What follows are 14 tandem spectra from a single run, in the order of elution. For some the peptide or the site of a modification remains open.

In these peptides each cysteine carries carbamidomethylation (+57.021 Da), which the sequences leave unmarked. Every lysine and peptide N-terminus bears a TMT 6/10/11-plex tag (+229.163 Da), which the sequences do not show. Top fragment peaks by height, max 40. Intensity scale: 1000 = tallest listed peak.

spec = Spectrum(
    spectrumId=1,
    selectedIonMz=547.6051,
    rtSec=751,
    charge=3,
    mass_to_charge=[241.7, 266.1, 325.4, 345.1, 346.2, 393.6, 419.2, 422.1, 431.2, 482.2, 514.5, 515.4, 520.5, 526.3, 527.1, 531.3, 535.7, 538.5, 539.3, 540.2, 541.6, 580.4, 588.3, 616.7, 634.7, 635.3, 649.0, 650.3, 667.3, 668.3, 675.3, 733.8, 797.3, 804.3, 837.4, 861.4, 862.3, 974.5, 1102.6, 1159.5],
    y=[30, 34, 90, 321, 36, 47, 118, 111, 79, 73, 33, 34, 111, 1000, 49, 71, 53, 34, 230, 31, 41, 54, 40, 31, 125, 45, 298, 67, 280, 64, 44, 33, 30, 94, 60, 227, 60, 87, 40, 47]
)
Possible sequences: {"GPM[Oxidation]GSEGIQGHP[Oxidation]GR": "45%", "GP[Oxidation]MGSEGIQGHP[Oxidation]GR": "30%", "anything else": "25%"}
The peaks do not settle the modification site.
What each peak is (first sequence): 241.7 [y4++]; 345.1 [y3]; 419.2 [y8++]; 422.1 [b7-H2O++]; 431.2 [b7++]; 482.2 [y4]; 531.3 [b3]; 539.3 [y5]; 540.2 [y5 iso1]; 541.6 [parent-H2O+++]; 580.4 [b10++]; 588.3 [b4]; 649.0 [b11++]; 650.3 [y6-NH3]; 667.3 [y6]; 668.3 [y6 iso1]; 675.3 [b5]; 733.8 [b13++]; 804.3 [b6]; 837.4 [y8]; 861.4 [b7]; 862.3 [b7 iso1]; 974.5 [b8]; 1102.6 [b9]; 1159.5 [b10]

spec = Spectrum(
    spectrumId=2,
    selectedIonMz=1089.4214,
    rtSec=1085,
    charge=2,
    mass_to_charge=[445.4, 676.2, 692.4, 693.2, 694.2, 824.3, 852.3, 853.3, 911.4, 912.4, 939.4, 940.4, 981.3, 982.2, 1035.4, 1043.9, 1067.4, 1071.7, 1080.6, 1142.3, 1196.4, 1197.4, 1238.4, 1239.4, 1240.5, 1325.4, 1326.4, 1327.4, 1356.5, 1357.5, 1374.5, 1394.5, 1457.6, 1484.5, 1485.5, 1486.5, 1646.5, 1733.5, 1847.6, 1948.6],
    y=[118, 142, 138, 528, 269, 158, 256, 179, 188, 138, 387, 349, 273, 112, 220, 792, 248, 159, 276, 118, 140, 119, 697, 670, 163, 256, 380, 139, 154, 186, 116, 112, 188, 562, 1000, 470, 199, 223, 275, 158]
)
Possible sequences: {"TNSCCSPCCQPTCCR isolated at M+1": "85%", "TNSCCSPCCQ[Deamidated]PTCCR": "15%"}
Deamidation and a 13C precursor both add about 1 Da.
PTMs: only the fixed ones | Calculated mass: 2175.8249 Da
What each peak is (first sequence): 445.4 [b2]; 676.2 [y5-NH3]; 692.4 [b4]; 693.2 [y5]; 694.2 [y5 iso1]; 824.3 [a5]; 852.3 [b5]; 853.3 [b5 iso1]; 911.4 [a6]; 939.4 [b6]; 981.3 [y7]; 982.2 [y7 iso1]; 1196.4 [b8]; 1197.4 [b8 iso1]; 1238.4 [y9]; 1239.4 [y9 iso1]; 1325.4 [y10]; 1356.5 [b9]; 1484.5 [b10]; 1485.5 [y11]; 1486.5 [y11 iso1]

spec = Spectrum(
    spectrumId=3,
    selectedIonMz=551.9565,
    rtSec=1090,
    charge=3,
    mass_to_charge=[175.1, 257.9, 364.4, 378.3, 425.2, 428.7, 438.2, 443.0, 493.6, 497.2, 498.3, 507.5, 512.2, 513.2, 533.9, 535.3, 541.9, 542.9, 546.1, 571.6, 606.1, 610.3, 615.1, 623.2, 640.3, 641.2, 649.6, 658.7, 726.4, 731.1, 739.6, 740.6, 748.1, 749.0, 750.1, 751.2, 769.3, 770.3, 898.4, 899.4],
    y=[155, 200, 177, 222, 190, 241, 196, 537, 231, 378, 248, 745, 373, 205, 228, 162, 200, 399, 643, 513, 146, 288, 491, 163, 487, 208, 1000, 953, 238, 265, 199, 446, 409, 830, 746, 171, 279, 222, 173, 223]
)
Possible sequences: {"RQLQEEQSSYR isolated at M+1": "99%"}
PTMs: only the fixed ones | Calculated mass: 1651.8481 Da | Protein match: Rootletin (Crocc, Q8CJ40) | Location: 148-158
What each peak is: 175.1 [y1]; 257.9 [b2++]; 378.3 [b4++]; 425.2 [y3]; 443.0 [b5++]; 507.5 [b6++]; 512.2 [y4]; 571.6 [b7++]; 610.3 [b3-NH3]; 615.1 [b8++]; 623.2 [y5-NH3]; 640.3 [y5]; 641.2 [y5 iso1]; 658.7 [b9++]; 731.1 [b10-H2O++]; 769.3 [y6]; 898.4 [y7]

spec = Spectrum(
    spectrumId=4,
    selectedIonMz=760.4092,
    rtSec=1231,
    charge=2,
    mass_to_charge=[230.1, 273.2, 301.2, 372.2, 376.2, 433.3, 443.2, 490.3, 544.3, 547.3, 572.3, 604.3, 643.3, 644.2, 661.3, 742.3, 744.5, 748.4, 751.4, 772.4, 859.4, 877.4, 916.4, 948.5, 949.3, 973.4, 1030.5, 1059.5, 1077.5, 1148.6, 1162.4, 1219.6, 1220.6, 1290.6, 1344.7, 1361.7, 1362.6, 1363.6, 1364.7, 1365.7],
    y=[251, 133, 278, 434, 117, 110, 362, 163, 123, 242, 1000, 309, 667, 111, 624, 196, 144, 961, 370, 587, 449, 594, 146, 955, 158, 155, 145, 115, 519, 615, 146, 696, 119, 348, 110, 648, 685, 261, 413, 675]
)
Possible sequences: {"AAAEAESGGGGGK": "99%"}
PTMs: only the fixed ones | Calculated mass: 1518.8044 Da | Protein match: Myosin-1 (Myh1, Q5SX40) | Location: 629-641
What each peak is: 273.2 [a1]; 301.2 [b1]; 372.2 [b2]; 376.2 [y1]; 433.3 [y2]; 443.2 [b3]; 490.3 [y3]; 544.3 [a4]; 547.3 [y4]; 572.3 [b4]; 604.3 [y5]; 643.3 [b5]; 644.2 [b5 iso1]; 661.3 [y6]; 748.4 [y7]; 751.4 [parent-H2O++]; 772.4 [b6]; 859.4 [b7]; 877.4 [y8]; 916.4 [b8]; 948.5 [y9]; 949.3 [y9 iso1]; 973.4 [b9]; 1030.5 [b10]; 1059.5 [y10-H2O or a11]; 1077.5 [y10]; 1148.6 [y11]; 1219.6 [y12]; 1220.6 [y12 iso1]

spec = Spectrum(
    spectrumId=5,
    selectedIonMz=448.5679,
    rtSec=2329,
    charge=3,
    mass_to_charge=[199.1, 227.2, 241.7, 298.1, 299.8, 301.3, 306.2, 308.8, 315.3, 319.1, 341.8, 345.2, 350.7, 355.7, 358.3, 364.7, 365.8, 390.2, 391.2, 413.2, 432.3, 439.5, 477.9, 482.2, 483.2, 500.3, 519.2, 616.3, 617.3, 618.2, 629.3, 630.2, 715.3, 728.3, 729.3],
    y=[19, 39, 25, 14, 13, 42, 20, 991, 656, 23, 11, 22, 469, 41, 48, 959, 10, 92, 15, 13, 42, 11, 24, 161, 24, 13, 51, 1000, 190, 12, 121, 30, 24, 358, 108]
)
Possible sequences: {"N[Deamidated]HFVPEAGSR": "99%"}
PTMs: deamidation on N1 | Calculated mass: 1342.6833 Da | Protein match: Collagen alpha-3(VI) chain (Col6a3, E9PWQ3) | Location: 1726-1735
What each peak is: 241.7 [b2++]; 308.8 [y6++]; 315.3 [b3++]; 319.1 [y3]; 345.2 [b1]; 358.3 [y7++]; 364.7 [b4++]; 390.2 [y4]; 391.2 [y4 iso1]; 477.9 [b6++]; 482.2 [b2]; 483.2 [b2 iso1]; 519.2 [y5]; 616.3 [y6]; 617.3 [y6 iso1]; 629.3 [b3]; 630.2 [b3 iso1]; 715.3 [y7]; 728.3 [b4]; 729.3 [b4 iso1]

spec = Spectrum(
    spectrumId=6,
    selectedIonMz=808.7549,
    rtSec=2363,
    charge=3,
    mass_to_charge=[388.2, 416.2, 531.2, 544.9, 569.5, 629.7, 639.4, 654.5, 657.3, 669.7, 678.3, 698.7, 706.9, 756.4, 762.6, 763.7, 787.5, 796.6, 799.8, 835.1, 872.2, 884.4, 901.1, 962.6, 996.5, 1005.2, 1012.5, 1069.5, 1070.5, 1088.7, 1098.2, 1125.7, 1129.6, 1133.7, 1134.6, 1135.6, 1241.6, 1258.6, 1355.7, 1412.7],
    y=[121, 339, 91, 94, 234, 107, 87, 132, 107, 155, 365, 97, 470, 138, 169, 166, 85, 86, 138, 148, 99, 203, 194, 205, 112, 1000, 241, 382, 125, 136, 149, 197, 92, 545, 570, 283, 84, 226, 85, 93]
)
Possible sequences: {"GEPGSVGAQGPP[Oxidation]GPSGEEGKR": "40%", "anything else": "60%"}
What each peak is: 388.2 [a2]; 416.2 [b2]; 544.9 [y8++]; 629.7 [y10++]; 639.4 [b5-H2O]; 657.3 [b5]; 678.3 [y11++]; 706.9 [y12++]; 756.4 [b6]; 835.1 [y15++]; 884.4 [b8 or y16++]; 1005.2 [y19++]; 1012.5 [b9]; 1069.5 [b10 or y20++]; 1088.7 [y8]; 1125.7 [b20++]; 1241.6 [y10-NH3]; 1258.6 [y10]; 1355.7 [y11]; 1412.7 [y12]

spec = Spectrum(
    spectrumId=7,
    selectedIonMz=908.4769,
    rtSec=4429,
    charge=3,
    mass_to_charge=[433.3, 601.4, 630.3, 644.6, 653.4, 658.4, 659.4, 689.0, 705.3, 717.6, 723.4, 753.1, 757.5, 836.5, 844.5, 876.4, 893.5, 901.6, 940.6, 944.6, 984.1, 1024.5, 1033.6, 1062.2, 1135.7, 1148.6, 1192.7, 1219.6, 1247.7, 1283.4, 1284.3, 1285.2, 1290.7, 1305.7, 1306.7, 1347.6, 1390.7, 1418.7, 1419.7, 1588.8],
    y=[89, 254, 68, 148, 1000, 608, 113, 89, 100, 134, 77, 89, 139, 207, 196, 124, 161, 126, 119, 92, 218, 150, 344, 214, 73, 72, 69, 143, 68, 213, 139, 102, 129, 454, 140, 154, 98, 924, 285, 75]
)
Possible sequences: {"GYP[Oxidation]GSIGP[Oxidation]TGAAGAP[Oxidation]GPHGSVGPAGK": "65%", "anything else": "35%"}
What each peak is: 433.3 [y2]; 601.4 [y4]; 653.4 [y12++]; 658.4 [y5]; 659.4 [y5 iso1]; 689.0 [y13++]; 717.6 [y14++]; 753.1 [y15++]; 757.5 [y6]; 844.5 [y7]; 901.6 [y8]; 940.6 [b19++]; 984.1 [b20++]; 1024.5 [b21-H2O++]; 1033.6 [b21++]; 1062.2 [b22++]; 1135.7 [y10]; 1148.6 [b10]; 1192.7 [y11]; 1219.6 [b11]; 1290.7 [b12]; 1305.7 [y12]; 1306.7 [y12 iso1]; 1347.6 [b13]; 1418.7 [b14]; 1419.7 [b14 iso1]; 1588.8 [b16]

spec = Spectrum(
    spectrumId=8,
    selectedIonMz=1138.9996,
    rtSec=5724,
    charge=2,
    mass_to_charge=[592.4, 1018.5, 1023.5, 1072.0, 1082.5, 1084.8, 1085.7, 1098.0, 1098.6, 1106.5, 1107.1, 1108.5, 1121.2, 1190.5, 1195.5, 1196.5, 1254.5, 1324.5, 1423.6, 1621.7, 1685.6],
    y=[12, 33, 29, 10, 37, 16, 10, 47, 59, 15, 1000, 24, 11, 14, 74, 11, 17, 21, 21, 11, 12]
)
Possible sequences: {"SGNSW[Dioxidation]TEGDEVM[Oxidation]LTCSAR": "35%", "anything else": "65%"}
What each peak is: 1023.5 [b7]; 1082.5 [y9]; 1195.5 [b9]; 1196.5 [b9 iso1]; 1254.5 [y11]; 1324.5 [b10]; 1423.6 [b11]; 1685.6 [y14-NH3]

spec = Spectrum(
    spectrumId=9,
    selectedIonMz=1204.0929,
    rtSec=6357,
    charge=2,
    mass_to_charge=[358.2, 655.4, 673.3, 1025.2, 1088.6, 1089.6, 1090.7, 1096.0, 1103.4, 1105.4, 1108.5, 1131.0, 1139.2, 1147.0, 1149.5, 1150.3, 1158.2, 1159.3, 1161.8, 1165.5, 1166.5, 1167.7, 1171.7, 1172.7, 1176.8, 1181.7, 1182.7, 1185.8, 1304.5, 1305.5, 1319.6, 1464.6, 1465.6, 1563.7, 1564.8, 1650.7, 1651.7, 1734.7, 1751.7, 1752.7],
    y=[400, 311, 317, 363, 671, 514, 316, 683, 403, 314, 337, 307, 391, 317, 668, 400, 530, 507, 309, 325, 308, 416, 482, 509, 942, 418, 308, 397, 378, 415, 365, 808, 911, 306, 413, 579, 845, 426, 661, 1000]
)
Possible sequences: {"QPTVTSVCSESAQELAEGQR isolated at M+1": "90%"}
PTMs: only the fixed ones | Calculated mass: 2405.1696 Da | Protein match: PDZ and LIM domain protein 5 (Pdlim5, Q8CI51) | Location: 206-225
What each peak is: 358.2 [b1]; 655.4 [b4]; 673.3 [y6]; 1025.2 [y19++]; 1088.6 [y10]; 1089.6 [y10 iso1]; 1171.7 [b9-H2O]; 1172.7 [b9-NH3]; 1304.5 [y12]; 1464.6 [y13]; 1465.6 [y13 iso1]; 1563.7 [y14]; 1650.7 [y15]; 1751.7 [y16]

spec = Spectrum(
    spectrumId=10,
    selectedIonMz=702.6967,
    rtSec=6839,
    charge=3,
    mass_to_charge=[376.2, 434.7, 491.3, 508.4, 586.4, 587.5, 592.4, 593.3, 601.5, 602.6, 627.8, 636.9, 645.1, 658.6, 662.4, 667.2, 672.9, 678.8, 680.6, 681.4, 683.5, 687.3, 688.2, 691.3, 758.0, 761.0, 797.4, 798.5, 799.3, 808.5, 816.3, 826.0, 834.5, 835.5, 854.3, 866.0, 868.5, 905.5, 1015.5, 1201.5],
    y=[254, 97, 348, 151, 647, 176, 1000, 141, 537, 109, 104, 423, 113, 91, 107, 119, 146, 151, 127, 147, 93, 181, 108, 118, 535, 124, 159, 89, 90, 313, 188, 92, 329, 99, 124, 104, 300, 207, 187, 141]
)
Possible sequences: {"QDLPNAM[Oxidation]N[Deamidated]AAEITDK": "95%"}
PTMs: oxidation on M7 and deamidation on N8 | Calculated mass: 2105.0716 Da
What each peak is: 376.2 [y1]; 491.3 [y2]; 508.4 [b7++]; 586.4 [b3]; 587.5 [b3 iso1]; 592.4 [y3]; 593.3 [y3 iso1]; 601.5 [b9++]; 627.8 [b10-H2O++]; 636.9 [b10++]; 683.5 [b4]; 758.0 [b12++]; 761.0 [y12++]; 797.4 [b5]; 798.5 [b5 iso1]; 808.5 [b13++]; 834.5 [y5]; 835.5 [y5 iso1]; 866.0 [b14++ or y14-H2O++]; 868.5 [b6]; 905.5 [y6]; 1015.5 [b7]; 1201.5 [b9]

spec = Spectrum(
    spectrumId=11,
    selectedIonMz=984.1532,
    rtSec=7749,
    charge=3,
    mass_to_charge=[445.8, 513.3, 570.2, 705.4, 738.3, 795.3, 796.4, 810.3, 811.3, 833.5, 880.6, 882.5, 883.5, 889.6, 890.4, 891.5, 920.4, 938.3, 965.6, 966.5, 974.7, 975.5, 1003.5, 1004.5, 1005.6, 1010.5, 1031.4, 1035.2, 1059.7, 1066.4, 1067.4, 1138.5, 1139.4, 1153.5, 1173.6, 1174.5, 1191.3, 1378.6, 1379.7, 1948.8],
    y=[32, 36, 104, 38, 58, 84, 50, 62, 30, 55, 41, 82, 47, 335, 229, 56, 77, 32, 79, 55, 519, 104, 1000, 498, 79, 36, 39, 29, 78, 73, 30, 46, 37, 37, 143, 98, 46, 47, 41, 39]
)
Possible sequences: {"GFTGLQGLP[Oxidation]GP[Oxidation]P[Oxidation]GPSGDQGASGPAGPSGPR": "20%", "GFTGLQGLP[Oxidation]GPP[Oxidation]GP[Oxidation]SGDQGASGPAGPSGPR": "20%", "anything else": "60%"}
The peaks do not settle the modification site.
What each peak is (first sequence): 445.8 [b7++]; 513.3 [y5]; 570.2 [y6]; 705.4 [b5]; 738.3 [y8]; 795.3 [y9]; 796.4 [y9 iso1]; 833.5 [b6]; 882.5 [y10]; 883.5 [y10 iso1]; 889.6 [y20++]; 974.7 [y22++]; 1003.5 [b8]; 1004.5 [b8 iso1]; 1010.5 [y12]; 1031.4 [y23++]; 1035.2 [b20++]; 1059.7 [y24++]; 1138.5 [y13]; 1139.4 [y13 iso1]; 1173.6 [b10]; 1174.5 [b10 iso1]; 1191.3 [b24++]

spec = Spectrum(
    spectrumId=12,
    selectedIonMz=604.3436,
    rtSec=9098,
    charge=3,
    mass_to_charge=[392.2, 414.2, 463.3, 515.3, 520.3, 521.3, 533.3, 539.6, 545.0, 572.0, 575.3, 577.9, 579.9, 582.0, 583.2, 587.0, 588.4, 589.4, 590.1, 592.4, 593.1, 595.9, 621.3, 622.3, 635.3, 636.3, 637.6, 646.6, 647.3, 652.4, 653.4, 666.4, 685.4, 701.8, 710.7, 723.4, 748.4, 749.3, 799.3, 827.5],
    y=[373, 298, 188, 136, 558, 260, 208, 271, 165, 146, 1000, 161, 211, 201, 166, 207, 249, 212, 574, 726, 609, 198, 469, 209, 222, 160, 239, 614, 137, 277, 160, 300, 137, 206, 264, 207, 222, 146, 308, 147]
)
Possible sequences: {"NLM[Dioxidation]QLNLAHNILR": "35%", "anything else": "65%"}
What each peak is: 515.3 [y4]; 545.0 [b7++]; 592.4 [a3]; 635.3 [y5-NH3]; 652.4 [y5]; 723.4 [y6]; 748.4 [b4]

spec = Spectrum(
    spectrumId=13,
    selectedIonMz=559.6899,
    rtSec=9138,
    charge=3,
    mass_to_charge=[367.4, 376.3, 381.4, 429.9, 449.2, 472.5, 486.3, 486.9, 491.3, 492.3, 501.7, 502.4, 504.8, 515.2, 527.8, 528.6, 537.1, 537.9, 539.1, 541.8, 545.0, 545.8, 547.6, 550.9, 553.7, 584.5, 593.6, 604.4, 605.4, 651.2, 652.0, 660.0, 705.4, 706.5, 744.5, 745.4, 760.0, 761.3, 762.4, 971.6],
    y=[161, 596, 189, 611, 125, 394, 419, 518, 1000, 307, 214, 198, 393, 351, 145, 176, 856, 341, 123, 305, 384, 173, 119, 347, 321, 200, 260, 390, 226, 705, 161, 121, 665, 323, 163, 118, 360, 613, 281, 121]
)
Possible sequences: {"RYVLPLTIDK isolated at M+1": "99%"}
PTMs: only the fixed ones | Calculated mass: 1675.0438 Da | Protein match: Retinoid isomerohydrolase (Rpe65, Q91ZQ5) | Location: 367-376
What each peak is: 376.3 [y1]; 381.4 [b4++]; 429.9 [b5++]; 486.3 [b6++]; 491.3 [y2]; 492.3 [y2 iso1]; 515.2 [y7++]; 537.1 [b7++]; 553.7 [parent-H2O+++]; 584.5 [b8-H2O++]; 593.6 [b8++]; 604.4 [y3]; 651.2 [b9++]; 705.4 [y4]; 706.5 [y4 iso1]; 744.5 [b4-NH3]; 761.3 [b4]; 762.4 [b4 iso1]; 971.6 [b6]

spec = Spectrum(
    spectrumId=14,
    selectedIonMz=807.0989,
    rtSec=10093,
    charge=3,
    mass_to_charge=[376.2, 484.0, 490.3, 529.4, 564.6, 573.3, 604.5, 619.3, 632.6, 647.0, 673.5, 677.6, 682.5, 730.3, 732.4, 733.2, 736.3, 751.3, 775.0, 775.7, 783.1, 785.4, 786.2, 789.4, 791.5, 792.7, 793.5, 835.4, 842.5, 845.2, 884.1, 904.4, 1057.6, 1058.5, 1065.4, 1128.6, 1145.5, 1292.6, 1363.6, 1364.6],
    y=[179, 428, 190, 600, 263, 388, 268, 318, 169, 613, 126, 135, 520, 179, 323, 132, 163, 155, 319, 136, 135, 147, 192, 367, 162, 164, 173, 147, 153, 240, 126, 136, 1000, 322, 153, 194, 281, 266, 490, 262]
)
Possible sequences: {"RVPAPTN[Deamidated]LQFTEVTPESFR": "60%", "anything else": "40%"}
What each peak is: 376.2 [b5++]; 484.0 [b7++]; 604.5 [b9++]; 732.4 [b5-H2O]; 736.3 [y6]; 785.4 [y13++]; 835.4 [y7]; 842.5 [b13++]; 884.1 [y15++ or b14-H2O++]; 1065.4 [y9]

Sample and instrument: The sample originates from Mus musculus. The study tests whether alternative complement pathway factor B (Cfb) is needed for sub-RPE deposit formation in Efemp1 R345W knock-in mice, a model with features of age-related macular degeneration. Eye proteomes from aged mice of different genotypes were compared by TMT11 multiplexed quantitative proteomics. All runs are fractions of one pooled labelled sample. Enzyme: trypsin. Acquisition details: instrument Orbitrap Fusion Lumos, fragmentation CID. The fragment scans are low resolution (about ±0.5 m/z).